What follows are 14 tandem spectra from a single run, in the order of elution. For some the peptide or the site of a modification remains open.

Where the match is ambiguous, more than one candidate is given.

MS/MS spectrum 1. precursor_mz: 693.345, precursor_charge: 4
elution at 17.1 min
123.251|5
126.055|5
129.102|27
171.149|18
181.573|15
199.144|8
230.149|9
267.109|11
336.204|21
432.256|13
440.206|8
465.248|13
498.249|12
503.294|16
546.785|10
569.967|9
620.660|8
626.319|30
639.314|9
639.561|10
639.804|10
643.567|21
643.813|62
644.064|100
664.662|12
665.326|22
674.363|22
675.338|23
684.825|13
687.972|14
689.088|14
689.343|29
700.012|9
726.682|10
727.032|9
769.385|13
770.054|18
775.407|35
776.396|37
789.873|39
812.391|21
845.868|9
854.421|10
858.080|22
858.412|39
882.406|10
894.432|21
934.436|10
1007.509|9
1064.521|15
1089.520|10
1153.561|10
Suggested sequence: VVHEKADDLGKGGN[Deamidated]EESTKTGNAGSRL
Match confidence: 0.80
Lower-ranked matches: VVHEKADDLGKGGNEESTKTGN[Deamidated]AGSRL (0.15)
Positional isomers that this scan does not fully resolve.
Identified fragments (best match):
mz,ion
171.149,a2
199.144,b2
230.149,int. TK
267.109,int. HE
336.204,b3
432.256,y4
465.248,b4
503.294,y5
626.319,y19+++
643.813,y25++++
644.064,y25++++ iso1
664.662,y20+++
674.363,y7
675.338,y13++
689.088,precursor-NH3++++
689.343,precursor-NH3++++ iso1
726.682,y22+++
769.385,y23+++
775.407,y8
789.873,y16++
812.391,y24+++
858.080,y25+++
858.412,y25+++ iso1
894.432,b8
934.436,b18++
1007.509,b9
1089.520,y22++
1153.561,y23++

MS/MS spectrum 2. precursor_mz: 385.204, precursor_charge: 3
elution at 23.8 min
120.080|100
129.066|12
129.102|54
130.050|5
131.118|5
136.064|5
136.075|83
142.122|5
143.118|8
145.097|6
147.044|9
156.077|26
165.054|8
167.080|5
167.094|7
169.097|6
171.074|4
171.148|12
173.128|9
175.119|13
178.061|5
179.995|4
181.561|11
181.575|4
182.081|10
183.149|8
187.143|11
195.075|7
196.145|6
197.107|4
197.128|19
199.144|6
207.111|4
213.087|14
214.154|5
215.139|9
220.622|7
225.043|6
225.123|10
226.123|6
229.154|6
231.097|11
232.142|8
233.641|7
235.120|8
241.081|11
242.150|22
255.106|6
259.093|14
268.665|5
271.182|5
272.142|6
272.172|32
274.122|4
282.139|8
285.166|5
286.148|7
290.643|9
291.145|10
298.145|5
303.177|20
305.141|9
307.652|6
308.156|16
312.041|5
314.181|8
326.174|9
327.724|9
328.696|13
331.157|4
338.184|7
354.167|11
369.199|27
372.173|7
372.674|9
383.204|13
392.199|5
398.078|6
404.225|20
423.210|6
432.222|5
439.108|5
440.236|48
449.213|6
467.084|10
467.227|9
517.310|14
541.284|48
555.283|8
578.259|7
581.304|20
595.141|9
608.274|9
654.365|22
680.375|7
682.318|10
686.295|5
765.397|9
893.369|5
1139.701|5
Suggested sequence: EELQITAGRH
Match confidence: 0.99
Lower-ranked matches: n/a
Identified fragments:
mz,ion
156.077,y1
220.622,y4++
231.097,a2
241.081,b2-H2O
259.093,b2
285.166,int. AGR
354.167,b3-H2O
369.199,y3
372.173,b3
383.204,y7-NH3++
423.210,y4-NH3
440.236,y4
541.284,y5
654.365,y6
765.397,y7-NH3

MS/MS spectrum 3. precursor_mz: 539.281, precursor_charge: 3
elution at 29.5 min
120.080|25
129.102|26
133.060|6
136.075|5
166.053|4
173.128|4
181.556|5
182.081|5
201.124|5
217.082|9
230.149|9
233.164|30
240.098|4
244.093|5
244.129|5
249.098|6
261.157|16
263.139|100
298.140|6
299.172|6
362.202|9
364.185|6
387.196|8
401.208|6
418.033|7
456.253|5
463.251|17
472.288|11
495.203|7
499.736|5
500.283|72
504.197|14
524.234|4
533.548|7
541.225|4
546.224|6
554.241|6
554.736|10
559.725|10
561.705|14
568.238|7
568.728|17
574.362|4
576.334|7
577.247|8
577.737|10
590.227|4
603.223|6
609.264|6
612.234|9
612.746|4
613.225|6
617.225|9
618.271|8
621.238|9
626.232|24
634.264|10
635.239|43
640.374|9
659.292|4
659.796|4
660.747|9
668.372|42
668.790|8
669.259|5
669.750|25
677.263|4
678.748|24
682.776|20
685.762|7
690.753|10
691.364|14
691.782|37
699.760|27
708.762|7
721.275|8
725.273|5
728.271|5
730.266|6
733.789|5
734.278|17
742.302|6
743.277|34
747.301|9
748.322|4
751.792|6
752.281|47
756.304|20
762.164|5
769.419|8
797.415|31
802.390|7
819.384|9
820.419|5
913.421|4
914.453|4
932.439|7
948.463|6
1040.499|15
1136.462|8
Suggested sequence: RETLPAEQDLTTKN
Match confidence: 0.99
Lower-ranked matches: n/a
Identified fragments:
mz,ion
133.060,y1
244.129,y2-NH3
261.157,y2
298.140,int. PAE
299.172,b5++
362.202,y3
387.196,b3
401.208,y7-H2O++
463.251,y4
472.288,a4
500.283,b4
541.225,int. PAEQD
576.334,y5
640.374,a6
668.372,b6
691.364,y6
769.419,a7
797.415,b7
802.390,y7-NH3
948.463,y8
1040.499,b9

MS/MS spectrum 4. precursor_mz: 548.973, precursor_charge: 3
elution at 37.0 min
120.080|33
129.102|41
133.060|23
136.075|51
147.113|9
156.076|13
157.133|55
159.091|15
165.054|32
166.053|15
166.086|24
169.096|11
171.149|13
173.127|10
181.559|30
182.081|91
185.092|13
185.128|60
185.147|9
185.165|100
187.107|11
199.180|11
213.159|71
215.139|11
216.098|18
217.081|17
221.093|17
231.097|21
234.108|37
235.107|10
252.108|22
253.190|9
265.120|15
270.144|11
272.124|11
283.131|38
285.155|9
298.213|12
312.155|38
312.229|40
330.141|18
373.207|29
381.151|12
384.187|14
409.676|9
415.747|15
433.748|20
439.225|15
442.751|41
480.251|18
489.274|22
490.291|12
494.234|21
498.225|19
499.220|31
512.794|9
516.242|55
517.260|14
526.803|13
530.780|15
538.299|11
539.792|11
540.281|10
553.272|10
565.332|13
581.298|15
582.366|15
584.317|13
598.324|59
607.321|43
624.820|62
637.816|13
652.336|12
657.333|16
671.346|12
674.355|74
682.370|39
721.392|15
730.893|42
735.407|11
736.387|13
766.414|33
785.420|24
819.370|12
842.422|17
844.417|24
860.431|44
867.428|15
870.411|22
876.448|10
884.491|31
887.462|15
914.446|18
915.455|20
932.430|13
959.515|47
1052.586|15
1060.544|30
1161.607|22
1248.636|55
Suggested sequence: IAIVSTTVETKEPEK
Match confidence: 0.99
Lower-ranked matches: n/a
Identified fragments:
mz,ion
129.102,y1-H2O
147.113,y1
157.133,a2
185.128,b2
187.107,y3++
298.213,b3
373.207,y3
480.251,y8++
530.780,y9++
581.298,y10++
624.820,y11++
674.355,y12++
730.893,y13++
766.414,y14++
842.422,y7-H2O
860.431,y7
959.515,y8
1060.544,y9
1161.607,y10
1248.636,y11

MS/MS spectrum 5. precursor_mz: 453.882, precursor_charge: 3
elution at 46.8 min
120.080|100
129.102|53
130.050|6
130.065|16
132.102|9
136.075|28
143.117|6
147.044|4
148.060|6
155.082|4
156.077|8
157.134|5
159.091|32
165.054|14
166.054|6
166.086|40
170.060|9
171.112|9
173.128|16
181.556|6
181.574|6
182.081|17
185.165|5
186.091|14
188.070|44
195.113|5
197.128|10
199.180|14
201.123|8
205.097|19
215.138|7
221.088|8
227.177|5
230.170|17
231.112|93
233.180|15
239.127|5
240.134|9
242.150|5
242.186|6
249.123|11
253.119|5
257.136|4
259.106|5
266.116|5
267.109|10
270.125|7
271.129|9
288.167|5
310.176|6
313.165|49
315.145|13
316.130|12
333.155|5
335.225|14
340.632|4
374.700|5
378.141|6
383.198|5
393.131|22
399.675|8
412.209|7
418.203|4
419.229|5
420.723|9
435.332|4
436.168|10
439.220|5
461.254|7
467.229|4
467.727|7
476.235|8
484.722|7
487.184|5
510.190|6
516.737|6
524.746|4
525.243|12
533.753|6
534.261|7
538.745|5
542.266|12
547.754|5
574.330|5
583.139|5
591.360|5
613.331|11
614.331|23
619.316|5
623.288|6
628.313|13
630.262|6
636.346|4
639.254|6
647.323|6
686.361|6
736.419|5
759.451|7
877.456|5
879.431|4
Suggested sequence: EFNEHELKQW
Match confidence: 0.99
Lower-ranked matches: n/a
Identified fragments:
mz,ion
120.080,immonium F
159.091,immonium W
205.097,y1
249.123,a2
259.106,b2-H2O
315.145,y2-H2O
316.130,y2-NH3
333.155,y2
412.209,y6-NH3++
420.723,y6++
461.254,y3
476.235,y7-H2O++
533.753,y8-NH3++
542.266,y8++
574.330,y4
639.254,b5-H2O

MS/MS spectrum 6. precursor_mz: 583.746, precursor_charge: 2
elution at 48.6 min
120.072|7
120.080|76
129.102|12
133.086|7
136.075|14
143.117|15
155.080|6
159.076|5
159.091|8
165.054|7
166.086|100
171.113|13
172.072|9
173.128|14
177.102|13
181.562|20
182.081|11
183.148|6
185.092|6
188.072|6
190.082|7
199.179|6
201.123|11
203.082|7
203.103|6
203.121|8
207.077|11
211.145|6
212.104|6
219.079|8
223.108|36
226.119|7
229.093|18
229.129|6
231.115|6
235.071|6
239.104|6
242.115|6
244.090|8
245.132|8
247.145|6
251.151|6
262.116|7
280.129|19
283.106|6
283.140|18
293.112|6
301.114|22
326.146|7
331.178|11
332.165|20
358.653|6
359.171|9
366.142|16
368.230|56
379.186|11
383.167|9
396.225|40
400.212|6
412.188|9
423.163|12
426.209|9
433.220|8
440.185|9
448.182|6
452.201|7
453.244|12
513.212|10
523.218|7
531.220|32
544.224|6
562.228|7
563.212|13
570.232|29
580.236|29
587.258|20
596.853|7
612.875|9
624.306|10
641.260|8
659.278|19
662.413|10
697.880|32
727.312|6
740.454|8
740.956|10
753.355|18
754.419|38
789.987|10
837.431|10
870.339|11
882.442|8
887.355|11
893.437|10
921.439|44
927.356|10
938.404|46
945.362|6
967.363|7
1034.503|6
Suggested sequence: GGNPGGFGNQ[Deamidated]GGF
Match confidence: 0.65
Lower-ranked matches: GGNPGGFGN[Deamidated]QGGF (0.30)
Positional isomers that this scan does not fully resolve.
Identified fragments (best match):
mz,ion
120.080,immonium F
166.086,y1
212.104,int. PGG
223.108,y2
229.093,b3
280.129,y3
301.114,int. GNQ[Deamidated]
326.146,b4
359.171,int. PGGF
366.142,b5-NH3
383.167,b5
423.163,b6-NH3
440.185,b6
448.182,int. FGNQ[Deamidated]
523.218,y5
563.212,y6-NH3
570.232,b7-NH3
580.236,y6
587.258,b7
727.312,y7
870.339,b10-NH3
887.355,b10
927.356,b11-NH3
938.404,y10

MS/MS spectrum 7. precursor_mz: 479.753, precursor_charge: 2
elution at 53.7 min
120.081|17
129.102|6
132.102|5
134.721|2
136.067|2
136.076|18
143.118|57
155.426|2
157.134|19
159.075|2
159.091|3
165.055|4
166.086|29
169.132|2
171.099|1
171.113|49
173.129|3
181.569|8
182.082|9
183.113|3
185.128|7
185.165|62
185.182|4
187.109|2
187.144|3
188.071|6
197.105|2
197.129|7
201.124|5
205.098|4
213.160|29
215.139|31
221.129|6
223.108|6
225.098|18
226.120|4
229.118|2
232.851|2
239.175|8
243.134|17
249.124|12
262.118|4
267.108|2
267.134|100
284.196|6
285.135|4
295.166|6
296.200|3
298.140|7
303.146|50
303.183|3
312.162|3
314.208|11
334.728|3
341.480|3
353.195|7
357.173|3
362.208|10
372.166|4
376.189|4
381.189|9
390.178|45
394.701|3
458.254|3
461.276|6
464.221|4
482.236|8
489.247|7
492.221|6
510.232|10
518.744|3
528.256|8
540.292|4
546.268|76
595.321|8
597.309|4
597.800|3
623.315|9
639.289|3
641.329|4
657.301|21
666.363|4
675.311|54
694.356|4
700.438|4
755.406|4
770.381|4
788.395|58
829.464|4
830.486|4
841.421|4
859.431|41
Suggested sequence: VALEGVSHF
Match confidence: 0.99
Lower-ranked matches: n/a
Identified fragments:
mz,ion
120.081,immonium F
143.118,a2
157.134,int. AL-CO
166.086,y1
171.113,b2
185.128,int. AL
187.109,int. VS
197.105,int. SH-CO
215.139,int. LE-CO
225.098,int. SH
243.134,int. LE
284.196,b3
285.135,y2-H2O
303.146,y2
372.166,y3-H2O
381.189,int. GVSH
390.178,y3
394.701,y7++
489.247,y4
528.256,y5-H2O
546.268,y5
657.301,y6-H2O
675.311,y6
770.381,y7-H2O
788.395,y7
841.421,y8-H2O
859.431,y8

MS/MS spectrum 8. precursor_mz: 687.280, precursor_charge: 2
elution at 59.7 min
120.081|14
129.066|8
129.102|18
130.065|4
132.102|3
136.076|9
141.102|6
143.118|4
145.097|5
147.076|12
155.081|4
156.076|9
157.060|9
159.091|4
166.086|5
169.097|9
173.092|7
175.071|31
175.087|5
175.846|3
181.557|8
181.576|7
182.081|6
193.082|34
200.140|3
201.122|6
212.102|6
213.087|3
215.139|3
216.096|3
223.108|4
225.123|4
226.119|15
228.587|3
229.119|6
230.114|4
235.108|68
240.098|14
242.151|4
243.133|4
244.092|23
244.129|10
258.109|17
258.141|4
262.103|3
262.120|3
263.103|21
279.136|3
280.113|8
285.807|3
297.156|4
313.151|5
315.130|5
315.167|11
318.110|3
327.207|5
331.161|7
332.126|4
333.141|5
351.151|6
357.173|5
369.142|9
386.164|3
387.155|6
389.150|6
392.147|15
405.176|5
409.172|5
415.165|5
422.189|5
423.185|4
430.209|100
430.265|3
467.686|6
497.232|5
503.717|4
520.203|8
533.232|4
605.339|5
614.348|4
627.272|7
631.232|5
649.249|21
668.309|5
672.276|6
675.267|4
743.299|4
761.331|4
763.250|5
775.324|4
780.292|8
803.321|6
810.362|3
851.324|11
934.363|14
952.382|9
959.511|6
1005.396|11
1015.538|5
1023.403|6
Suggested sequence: DFEQEMATAASSS
Match confidence: 0.99
Lower-ranked matches: n/a
Identified fragments:
mz,ion
120.081,immonium F
175.071,y2-H2O
193.082,y2
212.102,int. AAS-H2O
226.119,int. ATA-H2O
230.114,int. AAS
235.108,a2
244.129,int. ATA
262.103,y3-H2O
263.103,b2
280.113,y3
315.167,int. ATAA
331.161,int. TAAS
332.126,int. EMA
333.141,y4-H2O
351.151,y4
389.150,int. QEM
392.147,b3
405.176,int. FEQ
422.189,y5
520.203,b4
631.232,b5-H2O
649.249,b5
763.250,b6-NH3
780.292,b6
851.324,b7
934.363,b8-H2O
952.382,b8
1005.396,b9-H2O
1023.403,b9

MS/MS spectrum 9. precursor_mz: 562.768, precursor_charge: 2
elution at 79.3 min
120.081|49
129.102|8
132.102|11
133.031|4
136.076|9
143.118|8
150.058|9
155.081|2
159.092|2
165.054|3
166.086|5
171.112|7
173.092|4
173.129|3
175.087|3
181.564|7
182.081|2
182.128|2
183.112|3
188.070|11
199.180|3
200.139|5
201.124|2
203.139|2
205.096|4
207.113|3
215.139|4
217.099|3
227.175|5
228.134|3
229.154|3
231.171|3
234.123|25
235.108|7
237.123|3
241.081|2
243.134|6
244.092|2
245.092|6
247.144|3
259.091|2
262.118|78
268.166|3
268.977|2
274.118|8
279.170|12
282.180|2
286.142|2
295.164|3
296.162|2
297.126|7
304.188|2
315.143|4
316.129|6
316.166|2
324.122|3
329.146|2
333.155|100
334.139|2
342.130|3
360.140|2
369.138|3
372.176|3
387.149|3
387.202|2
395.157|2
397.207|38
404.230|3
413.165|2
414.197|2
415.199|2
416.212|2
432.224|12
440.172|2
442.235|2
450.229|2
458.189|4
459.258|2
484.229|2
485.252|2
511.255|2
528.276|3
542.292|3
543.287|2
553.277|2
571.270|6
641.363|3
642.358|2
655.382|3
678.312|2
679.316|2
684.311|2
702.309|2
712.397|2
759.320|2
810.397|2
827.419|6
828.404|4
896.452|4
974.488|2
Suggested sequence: IEEQAMGSFL
Match confidence: 0.90
Lower-ranked matches: n/a
Identified fragments:
mz,ion
120.081,immonium F
132.102,y1
215.139,a2
243.134,b2
279.170,y2
372.176,b3
571.270,b5
702.309,b6

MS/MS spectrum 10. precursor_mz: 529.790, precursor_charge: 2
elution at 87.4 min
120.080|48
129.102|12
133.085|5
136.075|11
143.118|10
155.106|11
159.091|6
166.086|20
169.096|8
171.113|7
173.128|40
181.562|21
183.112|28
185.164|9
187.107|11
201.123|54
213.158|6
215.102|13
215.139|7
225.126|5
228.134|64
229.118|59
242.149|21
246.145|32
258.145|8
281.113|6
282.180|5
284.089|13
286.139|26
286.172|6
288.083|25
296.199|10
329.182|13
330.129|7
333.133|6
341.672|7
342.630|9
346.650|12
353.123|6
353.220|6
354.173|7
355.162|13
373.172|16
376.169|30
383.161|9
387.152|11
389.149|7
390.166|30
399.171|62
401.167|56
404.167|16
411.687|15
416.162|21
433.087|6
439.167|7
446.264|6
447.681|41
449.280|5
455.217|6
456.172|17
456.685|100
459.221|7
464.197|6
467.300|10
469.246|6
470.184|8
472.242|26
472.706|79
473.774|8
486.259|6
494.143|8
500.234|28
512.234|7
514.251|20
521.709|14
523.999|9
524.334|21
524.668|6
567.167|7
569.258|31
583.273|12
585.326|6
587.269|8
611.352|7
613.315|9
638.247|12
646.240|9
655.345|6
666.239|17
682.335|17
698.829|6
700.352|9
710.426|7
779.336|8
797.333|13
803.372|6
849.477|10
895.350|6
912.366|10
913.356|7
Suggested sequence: VDDGLISLQV
Match confidence: 0.90
Lower-ranked matches: n/a
Identified fragments:
mz,ion
187.107,a2
215.102,b2
228.134,y2-H2O
229.118,y2-NH3
246.145,y2
330.129,b3
387.152,b4
446.264,y4
472.242,a5
500.234,b5
585.326,a6
613.315,b6
682.335,b7-H2O
700.352,b7

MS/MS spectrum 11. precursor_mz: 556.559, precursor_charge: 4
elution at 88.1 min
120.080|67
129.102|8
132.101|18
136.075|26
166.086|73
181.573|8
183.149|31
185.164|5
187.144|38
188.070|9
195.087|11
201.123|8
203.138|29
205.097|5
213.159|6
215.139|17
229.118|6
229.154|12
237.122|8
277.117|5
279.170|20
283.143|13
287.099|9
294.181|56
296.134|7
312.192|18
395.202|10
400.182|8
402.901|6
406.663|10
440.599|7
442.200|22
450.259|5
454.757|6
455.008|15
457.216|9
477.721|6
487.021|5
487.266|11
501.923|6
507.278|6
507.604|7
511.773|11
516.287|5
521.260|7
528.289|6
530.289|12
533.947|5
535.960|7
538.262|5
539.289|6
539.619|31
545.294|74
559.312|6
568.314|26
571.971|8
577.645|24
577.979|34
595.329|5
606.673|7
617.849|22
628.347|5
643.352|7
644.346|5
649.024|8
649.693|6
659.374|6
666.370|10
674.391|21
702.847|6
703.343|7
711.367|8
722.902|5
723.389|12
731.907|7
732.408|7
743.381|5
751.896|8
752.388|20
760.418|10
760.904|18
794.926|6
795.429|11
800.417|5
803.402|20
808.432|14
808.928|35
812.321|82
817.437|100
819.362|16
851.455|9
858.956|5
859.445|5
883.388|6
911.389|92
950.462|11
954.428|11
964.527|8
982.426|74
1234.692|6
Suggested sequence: HGTVKAENGKLVIN[Deamidated]GNPITIF
Match confidence: 0.98
Lower-ranked matches: n/a
Identified fragments:
mz,ion
120.080,immonium F
166.086,y1
195.087,b2
279.170,y2
287.099,int. N[Deamidated]GN
294.181,int. PIT-H2O
296.134,b3
312.192,int. PIT
395.202,b4
400.182,int. IN[Deamidated]GN
507.278,b15+++
511.773,b10++
545.294,b16+++
559.312,b11-H2O++
568.314,b11++
577.645,b17+++
577.979,b17+++ iso1
617.849,b12++
649.024,b19+++
674.391,b13++
722.902,b14-H2O++
723.389,b7
731.907,b14++
732.408,b14++ iso1
751.896,b15-NH3++
760.418,b15++
808.432,b16-H2O++
808.928,b16-NH3++
817.437,b16++
1234.692,b12

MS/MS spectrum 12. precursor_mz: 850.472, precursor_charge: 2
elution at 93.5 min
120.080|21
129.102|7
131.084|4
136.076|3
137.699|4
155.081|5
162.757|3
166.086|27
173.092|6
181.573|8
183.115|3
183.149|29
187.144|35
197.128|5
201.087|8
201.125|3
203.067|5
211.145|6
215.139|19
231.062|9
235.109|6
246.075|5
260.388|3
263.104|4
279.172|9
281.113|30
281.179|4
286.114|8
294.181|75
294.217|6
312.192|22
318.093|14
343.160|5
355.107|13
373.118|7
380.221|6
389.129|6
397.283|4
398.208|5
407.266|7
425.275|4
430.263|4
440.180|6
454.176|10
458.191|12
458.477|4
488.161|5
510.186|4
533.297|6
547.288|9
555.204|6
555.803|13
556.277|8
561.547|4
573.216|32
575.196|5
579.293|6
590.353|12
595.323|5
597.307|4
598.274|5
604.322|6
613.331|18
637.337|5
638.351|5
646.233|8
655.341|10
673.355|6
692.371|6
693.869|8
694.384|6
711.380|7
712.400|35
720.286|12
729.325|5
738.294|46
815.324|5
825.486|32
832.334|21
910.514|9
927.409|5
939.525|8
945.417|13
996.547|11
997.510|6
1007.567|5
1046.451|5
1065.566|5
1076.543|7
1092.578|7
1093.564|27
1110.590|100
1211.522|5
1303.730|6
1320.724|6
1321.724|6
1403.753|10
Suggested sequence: AENGKLVINGNPITIF
Match confidence: 0.99
Lower-ranked matches: n/a
Identified fragments:
mz,ion
120.080,immonium F
166.086,y1
173.092,a2
201.087,b2
279.172,y2
286.114,int. NGN
294.181,int. PIT-H2O
312.192,int. PIT
380.221,y3
425.275,int. PITI
547.288,b11-NH3++
555.803,b11++
590.353,y5
595.323,b6-H2O
604.322,b12++
613.331,b6
694.384,b7-H2O
711.380,b14++
712.400,b7
825.486,b8
939.525,b9
996.547,b10
1092.578,b11-H2O
1093.564,b11-NH3
1110.590,b11
1320.724,b13
1321.724,b13 iso1
1403.753,b14-H2O

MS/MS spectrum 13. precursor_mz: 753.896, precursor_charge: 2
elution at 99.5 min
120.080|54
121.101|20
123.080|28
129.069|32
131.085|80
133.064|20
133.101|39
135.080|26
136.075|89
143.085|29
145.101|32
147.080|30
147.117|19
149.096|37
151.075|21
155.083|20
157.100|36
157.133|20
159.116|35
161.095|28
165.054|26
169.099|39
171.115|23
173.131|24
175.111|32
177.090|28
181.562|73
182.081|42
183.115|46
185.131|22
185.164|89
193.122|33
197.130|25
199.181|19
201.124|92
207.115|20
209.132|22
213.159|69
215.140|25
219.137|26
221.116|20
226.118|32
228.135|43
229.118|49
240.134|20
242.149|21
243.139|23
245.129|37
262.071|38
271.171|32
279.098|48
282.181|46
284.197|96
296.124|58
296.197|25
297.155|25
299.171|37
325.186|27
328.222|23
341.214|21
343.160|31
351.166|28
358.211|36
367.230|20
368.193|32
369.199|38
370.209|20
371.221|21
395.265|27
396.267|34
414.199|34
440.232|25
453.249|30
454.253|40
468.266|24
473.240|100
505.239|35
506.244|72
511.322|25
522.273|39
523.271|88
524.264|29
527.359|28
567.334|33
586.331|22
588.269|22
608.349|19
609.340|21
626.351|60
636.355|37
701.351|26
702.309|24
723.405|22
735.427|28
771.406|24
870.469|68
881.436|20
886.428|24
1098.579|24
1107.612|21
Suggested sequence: IVAINDPFIDLNY
Match confidence: 0.99
Lower-ranked matches: n/a
Identified fragments:
mz,ion
120.080,immonium F
136.075,immonium Y
182.081,y1
185.164,a2
213.159,b2
279.098,y2-NH3
284.197,b3
296.124,y2
299.171,int. AIN
343.160,int. IND
358.211,int. PFI
414.199,int. AIND
473.240,int. DPFI
511.322,b5
626.351,b6
723.405,b7
870.469,b8
881.436,y7
1098.579,b10

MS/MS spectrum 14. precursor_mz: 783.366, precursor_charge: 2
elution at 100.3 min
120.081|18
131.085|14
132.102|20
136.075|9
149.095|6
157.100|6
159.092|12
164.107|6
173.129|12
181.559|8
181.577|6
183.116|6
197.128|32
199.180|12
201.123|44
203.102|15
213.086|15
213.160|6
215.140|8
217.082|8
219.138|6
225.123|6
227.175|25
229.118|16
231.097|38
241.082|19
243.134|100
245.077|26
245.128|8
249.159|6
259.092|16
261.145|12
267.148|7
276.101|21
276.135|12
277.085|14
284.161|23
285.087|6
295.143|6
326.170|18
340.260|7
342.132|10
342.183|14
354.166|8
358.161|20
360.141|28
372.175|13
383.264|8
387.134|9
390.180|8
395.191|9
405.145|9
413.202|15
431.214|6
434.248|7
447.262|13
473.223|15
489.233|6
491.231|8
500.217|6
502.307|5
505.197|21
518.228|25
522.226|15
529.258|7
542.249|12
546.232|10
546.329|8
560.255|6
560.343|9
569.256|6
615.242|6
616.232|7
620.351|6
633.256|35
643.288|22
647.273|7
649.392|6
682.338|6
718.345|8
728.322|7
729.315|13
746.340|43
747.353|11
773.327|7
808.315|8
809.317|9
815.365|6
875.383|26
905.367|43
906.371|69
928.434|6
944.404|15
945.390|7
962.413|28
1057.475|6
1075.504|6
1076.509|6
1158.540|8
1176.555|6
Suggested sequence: DLEM[Oxidation]QIESLTEEL
Match confidence: 0.99
Lower-ranked matches: n/a
Identified fragments:
mz,ion
132.102,y1
201.123,a2
229.118,b2
243.134,y2-H2O
261.145,y2
342.132,int. TEE-H2O
358.161,b3
360.141,int. TEE
372.175,y3-H2O
387.134,int. EM[Oxidation]Q-H2O
405.145,int. EM[Oxidation]Q
431.214,int. ESLT
473.223,y4-H2O
491.231,y4
505.197,b4
518.228,int. LEM[Oxidation]Q
569.256,b5-CH4SO
615.242,b5-H2O
616.232,b5-NH3
633.256,b5
682.338,b6-CH4SO
718.345,a6
728.322,b6-H2O
729.315,b6-NH3
746.340,b6
875.383,b7
944.404,b8-H2O
945.390,b8-NH3
962.413,b8
1057.475,b9-H2O
1075.504,b9
1076.509,b9 iso1
1158.540,b10-H2O
1176.555,b10

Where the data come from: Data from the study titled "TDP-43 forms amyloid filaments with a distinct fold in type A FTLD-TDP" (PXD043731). The material is from Homo sapiens. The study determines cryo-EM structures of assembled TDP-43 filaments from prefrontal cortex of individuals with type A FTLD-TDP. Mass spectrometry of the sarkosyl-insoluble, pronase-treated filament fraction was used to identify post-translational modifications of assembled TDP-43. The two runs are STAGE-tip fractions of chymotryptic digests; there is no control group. The protein sample was treated with chymotrypsin for digestion. Mass spectrometer Orbitrap Eclipse, fragmentation HCD.